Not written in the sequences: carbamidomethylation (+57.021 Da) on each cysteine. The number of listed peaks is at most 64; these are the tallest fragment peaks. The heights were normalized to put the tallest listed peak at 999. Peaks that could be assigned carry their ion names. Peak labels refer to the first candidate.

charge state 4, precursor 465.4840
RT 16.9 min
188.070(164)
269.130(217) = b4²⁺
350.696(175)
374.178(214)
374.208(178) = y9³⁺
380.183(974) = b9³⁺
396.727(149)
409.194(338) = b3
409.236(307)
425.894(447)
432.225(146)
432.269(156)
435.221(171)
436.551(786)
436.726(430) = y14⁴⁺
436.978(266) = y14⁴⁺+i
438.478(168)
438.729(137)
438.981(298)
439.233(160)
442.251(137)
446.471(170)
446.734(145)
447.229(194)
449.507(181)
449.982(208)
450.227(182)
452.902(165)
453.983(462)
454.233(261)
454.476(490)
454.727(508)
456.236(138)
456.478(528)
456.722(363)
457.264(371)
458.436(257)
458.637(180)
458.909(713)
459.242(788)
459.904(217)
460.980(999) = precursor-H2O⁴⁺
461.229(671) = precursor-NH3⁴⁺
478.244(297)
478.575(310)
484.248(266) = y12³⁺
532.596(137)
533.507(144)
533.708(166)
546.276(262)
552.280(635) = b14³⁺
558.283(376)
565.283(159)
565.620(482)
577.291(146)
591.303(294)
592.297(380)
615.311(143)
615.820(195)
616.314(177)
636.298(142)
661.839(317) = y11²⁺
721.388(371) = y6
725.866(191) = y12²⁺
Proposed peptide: DRHQSDRKDSIKTSW [90%]
Formula: C77H123N27O27
Calculated monoisotopic mass: 1857.9082 Da
Error: -0.7 ppm
Matched intensity: 30%
Cleavages seen: 6 of 14
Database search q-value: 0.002
Protein match: Uncharacterized protein (CHLRE_06g289550v5, A8J2G4)
Protein positions: 19-33
Species: Chlamydomonas reinhardtii
Order not shown by the fragments: R2-H3, S5-D6, R7-D9, S10-S14

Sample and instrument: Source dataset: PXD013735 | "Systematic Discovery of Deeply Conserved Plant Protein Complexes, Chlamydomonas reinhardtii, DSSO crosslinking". The sample material stems from Chlamydomonas reinhardtii. Sample conditions: run type: fraction series; strain: UTEX 90; material: whole-cell native extract; treatment: DSSO crosslinking (0.5 mM, 1 hour); extract: size exclusion chromatography fraction of native extract; fraction: SEC fraction 16. Proteolysis was carried out with chymotrypsin. Spectra were recorded on Orbitrap Fusion Lumos using CID fragmentation.